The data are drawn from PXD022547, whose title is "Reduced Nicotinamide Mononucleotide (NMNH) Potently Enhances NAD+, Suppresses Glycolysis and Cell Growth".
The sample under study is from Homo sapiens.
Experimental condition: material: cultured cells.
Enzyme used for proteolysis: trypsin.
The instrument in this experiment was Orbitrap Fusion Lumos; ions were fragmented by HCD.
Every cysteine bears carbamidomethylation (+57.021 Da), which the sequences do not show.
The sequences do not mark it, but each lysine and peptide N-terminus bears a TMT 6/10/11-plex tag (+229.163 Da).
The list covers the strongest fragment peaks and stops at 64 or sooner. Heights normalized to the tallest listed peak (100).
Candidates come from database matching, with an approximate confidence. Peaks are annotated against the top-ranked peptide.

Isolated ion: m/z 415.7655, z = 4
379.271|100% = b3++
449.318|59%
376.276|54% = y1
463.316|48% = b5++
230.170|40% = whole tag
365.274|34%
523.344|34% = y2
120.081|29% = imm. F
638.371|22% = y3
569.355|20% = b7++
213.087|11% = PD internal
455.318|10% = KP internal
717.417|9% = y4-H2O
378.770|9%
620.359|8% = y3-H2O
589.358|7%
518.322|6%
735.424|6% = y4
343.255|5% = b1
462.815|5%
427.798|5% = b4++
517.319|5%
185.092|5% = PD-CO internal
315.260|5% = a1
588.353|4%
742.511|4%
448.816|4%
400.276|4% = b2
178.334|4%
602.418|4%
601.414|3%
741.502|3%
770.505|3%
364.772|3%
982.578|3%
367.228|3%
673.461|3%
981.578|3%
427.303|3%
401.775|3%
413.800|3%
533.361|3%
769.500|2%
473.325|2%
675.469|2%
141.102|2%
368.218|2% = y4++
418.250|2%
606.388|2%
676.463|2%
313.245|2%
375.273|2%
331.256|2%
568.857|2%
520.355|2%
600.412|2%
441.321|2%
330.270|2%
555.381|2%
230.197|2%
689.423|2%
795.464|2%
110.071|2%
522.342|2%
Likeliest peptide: IGKPAPDFK (confidence 0.99)
Modified residues: only the fixed ones | Theoretical neutral mass: 1659.0328 Da | Precursor mass error: +0.0 ppm | Share of listed intensity explained: 65% | Neutral mass: 1659.033 Da | Stretches of unproven order: none